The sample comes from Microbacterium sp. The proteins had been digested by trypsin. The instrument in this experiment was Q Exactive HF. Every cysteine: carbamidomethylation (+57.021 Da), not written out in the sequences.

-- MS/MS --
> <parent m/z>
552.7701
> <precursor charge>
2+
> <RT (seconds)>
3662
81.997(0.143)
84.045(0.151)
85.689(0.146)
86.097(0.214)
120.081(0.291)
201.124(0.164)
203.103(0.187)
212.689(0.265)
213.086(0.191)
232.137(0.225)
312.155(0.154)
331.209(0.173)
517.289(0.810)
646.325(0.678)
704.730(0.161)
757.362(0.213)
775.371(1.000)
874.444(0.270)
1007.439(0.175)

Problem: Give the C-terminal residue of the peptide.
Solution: Arginine (R)

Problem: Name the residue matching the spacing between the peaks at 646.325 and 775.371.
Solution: Peak-to-peak difference 129.046; matches glutamate (E), residue mass 129.043.

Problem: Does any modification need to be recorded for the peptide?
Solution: No, none.

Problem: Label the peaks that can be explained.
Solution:
84.045,imm E-H2O
201.124,int. TV
203.103,a2+
213.086,b2-H2O+
232.137,y2+
312.155,b3-H2O+
331.209,y3+
517.289,y4+
646.325,y5+
757.362,y6-H2O+
775.371,y6+
874.444,y7+

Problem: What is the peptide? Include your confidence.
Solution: ETVEEWVGR
Confidence: firm

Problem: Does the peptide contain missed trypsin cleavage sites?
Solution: There are none.